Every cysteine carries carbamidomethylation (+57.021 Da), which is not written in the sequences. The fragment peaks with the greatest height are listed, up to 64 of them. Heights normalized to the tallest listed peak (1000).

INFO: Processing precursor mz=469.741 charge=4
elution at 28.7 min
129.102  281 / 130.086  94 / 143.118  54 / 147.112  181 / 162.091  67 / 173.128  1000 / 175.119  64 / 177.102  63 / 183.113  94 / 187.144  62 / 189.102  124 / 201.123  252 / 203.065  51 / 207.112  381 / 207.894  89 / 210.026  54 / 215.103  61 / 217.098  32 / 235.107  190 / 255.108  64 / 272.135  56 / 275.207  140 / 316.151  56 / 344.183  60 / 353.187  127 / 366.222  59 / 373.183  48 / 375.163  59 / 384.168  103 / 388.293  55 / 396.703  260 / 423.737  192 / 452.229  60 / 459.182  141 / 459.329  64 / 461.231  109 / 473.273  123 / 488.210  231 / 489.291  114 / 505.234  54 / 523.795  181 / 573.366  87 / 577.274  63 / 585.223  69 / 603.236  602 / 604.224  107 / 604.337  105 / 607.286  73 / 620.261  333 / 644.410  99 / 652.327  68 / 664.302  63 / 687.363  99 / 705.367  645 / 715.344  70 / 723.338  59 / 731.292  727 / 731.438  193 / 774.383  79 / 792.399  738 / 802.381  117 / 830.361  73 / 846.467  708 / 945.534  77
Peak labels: y1 147.112, y2 275.207, y3 388.293, y4 459.329, y5 573.366, y6 644.410, y7 731.438, y7++ 366.222, y8 846.467, y8++ 423.737, y9 945.534, y9++ 473.273, y10++ 523.795, b2 272.135, b3 373.183, b4 488.210, b5 603.236, b6 731.292, b7 830.361, y1-H2O 129.102, y1-NH3 130.086, b2-NH3 255.108, b5-H2O 585.223, int(TVD) 316.151
Sequences that fit:
- DRTDDQVTVDSANAIKK (prob. 0.99)
PTMs: none; Formula: C76H130N24O31; Matched intensity: 41%; Cleavages seen: 15 of 16
Looks chimeric with: FSTDRWK [z=2] - b2 235.107, y3 489.291, b5 607.286, y5 705.367, y6 792.399

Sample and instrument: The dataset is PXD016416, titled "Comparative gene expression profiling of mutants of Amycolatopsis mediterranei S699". Source organism: Amycolatopsis mediterranei S699. The proteins were cleaved with trypsin. Acquisition was done on Q Exactive.